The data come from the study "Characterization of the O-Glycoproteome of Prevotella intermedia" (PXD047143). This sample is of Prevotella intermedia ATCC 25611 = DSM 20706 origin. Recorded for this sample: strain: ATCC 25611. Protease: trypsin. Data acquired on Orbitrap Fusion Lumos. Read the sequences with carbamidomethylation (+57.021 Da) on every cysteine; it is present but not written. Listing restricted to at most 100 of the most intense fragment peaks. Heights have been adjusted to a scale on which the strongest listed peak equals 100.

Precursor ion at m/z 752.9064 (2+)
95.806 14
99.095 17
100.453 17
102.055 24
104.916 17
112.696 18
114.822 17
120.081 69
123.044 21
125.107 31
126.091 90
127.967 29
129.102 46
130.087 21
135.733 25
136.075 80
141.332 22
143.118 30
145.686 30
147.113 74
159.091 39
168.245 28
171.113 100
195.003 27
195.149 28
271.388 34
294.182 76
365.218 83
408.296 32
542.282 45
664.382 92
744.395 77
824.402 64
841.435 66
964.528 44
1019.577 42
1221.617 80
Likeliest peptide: (ac)-KIEEALDWIAFK (prob. 75%) / K(ac)IEEALDWIAFK (prob. 5%)
Too few site-determining ions to place the modification firmly.
Neutral mass: 1503.798 Da
Peak annotations (first sequence): 147.113 is y1 +K, 294.182 is y2 +F, 365.218 is y3 +A, 664.382 is y5 +WI, 1221.617 is y10, 171.113 is b1 +(ac)-K, 542.282 is b4 +IEE, 841.435 is b7 +ALD, 129.102 is y1-18, 130.087 is y1-17, 824.402 is b7-17, 143.118 is a1, 744.395 is parent-17^2+, 102.055 is imm. E, 120.081 is imm. F, 159.091 is imm. W